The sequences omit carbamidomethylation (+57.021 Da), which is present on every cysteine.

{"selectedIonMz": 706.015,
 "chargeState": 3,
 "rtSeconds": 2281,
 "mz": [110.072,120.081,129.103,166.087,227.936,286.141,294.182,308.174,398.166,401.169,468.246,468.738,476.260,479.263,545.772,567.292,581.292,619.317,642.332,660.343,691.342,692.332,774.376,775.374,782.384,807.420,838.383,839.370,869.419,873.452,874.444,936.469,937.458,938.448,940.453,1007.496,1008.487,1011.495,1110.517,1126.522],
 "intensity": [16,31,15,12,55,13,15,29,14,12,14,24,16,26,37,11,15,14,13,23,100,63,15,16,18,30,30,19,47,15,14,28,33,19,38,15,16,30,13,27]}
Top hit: IGHPAPSFQ(+0.98)ATAVM(+15.99)PDGQFK
Match probability: 0.95
Alternative assignments: none found
Mods: deamidation on Q9 and oxidation on M14
Calculated mass: 2115.0095 Da
Matched intensity: 57%
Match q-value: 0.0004
Species: Heterocephalus glaber
Order taken from the database: I1-H3, P4-A5, P6-S7, P15-D16, G17-Q18, F19-K20
Explained peaks: 110.072 -> imm H; 120.081 -> imm F; 129.103 -> y1-H2O; 294.182 -> y2; 308.174 -> b3; 398.166 -> int(PDGQ); 468.738 -> b9++; 476.260 -> b5; 479.263 -> y4; 545.772 -> b11-H2O++; 581.292 -> b12-H2O++; 642.332 -> b7-H2O; 660.343 -> b7; 691.342 -> y6; 807.420 -> b8; 838.383 -> y7; 839.370 -> b17-NH3++; 873.452 -> y8-CH4SO; 936.469 -> b9; 937.458 -> y8; 1007.496 -> b10; 1008.487 -> y9

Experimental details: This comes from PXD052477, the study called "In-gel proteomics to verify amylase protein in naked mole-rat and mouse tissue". Species listed for the study: Mus musculus and Heterocephalus glaber. The study asks how naked mole-rat hearts handle glycogen under anoxia and whether amylase protein is present in naked mole-rat and mouse organs. Heart, liver and brain homogenates from both species were separated by SDS-PAGE, and bands in the expected amylase size ranges were excised and analysed by proteomics to verify amylase. Digest: trypsin. Measured on Orbitrap Exploris 480 (HCD).